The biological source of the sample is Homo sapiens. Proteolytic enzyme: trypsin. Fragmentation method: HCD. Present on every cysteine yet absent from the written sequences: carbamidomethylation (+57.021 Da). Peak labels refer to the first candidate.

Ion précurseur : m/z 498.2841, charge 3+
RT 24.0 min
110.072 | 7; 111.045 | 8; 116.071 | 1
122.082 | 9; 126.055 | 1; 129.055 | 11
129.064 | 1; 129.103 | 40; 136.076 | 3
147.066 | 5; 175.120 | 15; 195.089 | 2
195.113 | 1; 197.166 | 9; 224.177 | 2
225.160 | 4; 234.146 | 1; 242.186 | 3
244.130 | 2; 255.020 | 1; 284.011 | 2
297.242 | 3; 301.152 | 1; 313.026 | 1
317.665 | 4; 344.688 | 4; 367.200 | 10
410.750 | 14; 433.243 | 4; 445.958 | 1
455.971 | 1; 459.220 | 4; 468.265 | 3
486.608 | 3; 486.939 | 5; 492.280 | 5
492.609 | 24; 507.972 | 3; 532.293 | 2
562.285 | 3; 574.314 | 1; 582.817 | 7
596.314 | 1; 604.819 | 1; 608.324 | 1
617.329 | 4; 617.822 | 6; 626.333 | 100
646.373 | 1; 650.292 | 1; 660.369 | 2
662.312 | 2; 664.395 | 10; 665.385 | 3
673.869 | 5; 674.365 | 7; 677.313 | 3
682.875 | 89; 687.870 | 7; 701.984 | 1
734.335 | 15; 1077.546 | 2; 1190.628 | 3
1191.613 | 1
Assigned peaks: y1 at 175.120; y6 at 664.395; y7++ at 410.750; y8++ at 468.265; y9++ at 532.293; y10++ at 582.817; y11++ at 626.333; y12++ at 682.875; b2 at 242.186; y11-H2O++ at 617.329; y11-NH3++ at 617.822; y12-H2O++ at 673.869; y12-NH3++ at 674.365; b2-H2O at 224.177; b2-NH3 at 225.160; precursor-H2O+++ at 492.280; precursor-NH3+++ at 492.609; immonium H at 110.072
What it could be: {"KLSTQDRPAAIHR": "99%"}
Molecular formula: C63H109N23O19; Calculated monoisotopic mass: 1491.8270 Da; Backbone bonds with an ion: 8 of 12; From protein: Protein cordon-bleu (COBL, O75128); Residues: 960-972; Protein's organism: Homo sapiens; Residues the ladder does not order: P8-H12